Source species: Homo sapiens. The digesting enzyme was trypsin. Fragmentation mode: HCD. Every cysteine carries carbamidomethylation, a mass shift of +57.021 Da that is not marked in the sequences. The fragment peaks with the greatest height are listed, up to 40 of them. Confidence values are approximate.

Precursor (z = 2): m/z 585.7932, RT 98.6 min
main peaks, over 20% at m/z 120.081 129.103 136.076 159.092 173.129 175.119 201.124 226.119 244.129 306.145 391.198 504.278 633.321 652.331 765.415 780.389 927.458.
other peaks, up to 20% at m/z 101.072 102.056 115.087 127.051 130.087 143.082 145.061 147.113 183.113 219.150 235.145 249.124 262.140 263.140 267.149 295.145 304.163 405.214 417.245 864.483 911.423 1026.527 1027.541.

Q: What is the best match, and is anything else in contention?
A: {"[Carbamyl]-TVFFESLER": "secure, 99%"}

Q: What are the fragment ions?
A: E immonium (102.056), F immonium (120.081), b1+ (145.061), int(SL-CO) (173.129), y1+ (175.119), int(SL-H2O) (183.113), int(SL) (201.124), b2-H2O+ (226.119), b2+ (244.129), int(FF-CO) (267.149), int(FF) (295.145), y2+ (304.163), b3+ (391.198), y3+ (417.245), y4+ (504.278), y5+ (633.321), y6+ (780.389), y7+ (927.458), y8+ (1026.527)

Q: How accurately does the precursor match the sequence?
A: The calculated value is m/z 585.7931, and the resulting error is +0.1 ppm.

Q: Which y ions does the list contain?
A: y1, y2, y3, y4, y5, y6, y7 and y8.

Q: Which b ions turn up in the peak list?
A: b1, b2 and b3.